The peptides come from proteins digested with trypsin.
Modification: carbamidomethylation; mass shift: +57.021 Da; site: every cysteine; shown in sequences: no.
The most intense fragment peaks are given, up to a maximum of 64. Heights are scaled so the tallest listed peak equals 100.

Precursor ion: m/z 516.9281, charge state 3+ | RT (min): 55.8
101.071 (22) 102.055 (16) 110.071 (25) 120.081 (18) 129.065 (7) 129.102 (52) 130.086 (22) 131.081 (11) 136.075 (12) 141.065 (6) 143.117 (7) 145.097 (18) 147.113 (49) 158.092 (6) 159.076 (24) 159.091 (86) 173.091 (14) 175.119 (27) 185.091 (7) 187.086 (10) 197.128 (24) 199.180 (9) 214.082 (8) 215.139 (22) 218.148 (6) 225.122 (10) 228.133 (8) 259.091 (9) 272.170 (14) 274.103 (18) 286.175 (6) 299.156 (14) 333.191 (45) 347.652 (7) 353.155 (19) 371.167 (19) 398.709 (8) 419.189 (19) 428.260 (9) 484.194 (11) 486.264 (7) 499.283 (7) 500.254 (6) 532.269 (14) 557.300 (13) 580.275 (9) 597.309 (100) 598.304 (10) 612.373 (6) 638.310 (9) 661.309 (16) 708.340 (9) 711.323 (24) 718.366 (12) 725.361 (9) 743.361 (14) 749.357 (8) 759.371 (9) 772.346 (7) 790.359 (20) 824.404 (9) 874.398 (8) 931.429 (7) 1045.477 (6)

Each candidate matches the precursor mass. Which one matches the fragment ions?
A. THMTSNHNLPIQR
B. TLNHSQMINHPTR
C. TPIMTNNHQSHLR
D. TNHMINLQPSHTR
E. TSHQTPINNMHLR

TNHMINLQPSHTR (D). Matched b and y fragment ions: 1 for A, 2 for B, 1 for C, 9 for D and 1 for E.

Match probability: 99%
Labelled peaks:
ion	m/z
immonium Q	101.071
immonium H	110.071
y1-NH3	158.092
y1	175.119
y5++	299.156
b6-NH3++	347.652
b3	353.155
b4	484.194
y4	500.254
y5-NH3	580.275
y5	597.309
y6-NH3	708.340
b6	711.323
y6	725.361
b7	824.404